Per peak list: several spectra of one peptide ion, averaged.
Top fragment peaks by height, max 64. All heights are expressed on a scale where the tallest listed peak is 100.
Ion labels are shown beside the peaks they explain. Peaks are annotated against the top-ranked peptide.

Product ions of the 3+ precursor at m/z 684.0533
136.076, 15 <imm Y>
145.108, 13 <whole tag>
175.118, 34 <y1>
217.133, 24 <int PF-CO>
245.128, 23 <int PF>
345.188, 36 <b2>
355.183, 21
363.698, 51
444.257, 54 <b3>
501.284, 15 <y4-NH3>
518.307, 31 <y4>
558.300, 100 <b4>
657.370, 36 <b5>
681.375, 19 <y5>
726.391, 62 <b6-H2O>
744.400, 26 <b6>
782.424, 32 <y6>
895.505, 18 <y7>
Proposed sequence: [iTRAQ4plex]-EAVNVSLANLLTYPFVR [near certain]
PTMs: an iTRAQ 4-plex tag on the N-terminus
Formula: C92[13C]3H152N23[15N]O26
Theoretical neutral mass: 2049.1381 Da
Share of listed intensity explained: 88%
Residues whose order the peaks leave open: E1-A2, L7-L10, P14-V16

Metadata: Sample from Arabidopsis thaliana. Fragmented using HCD.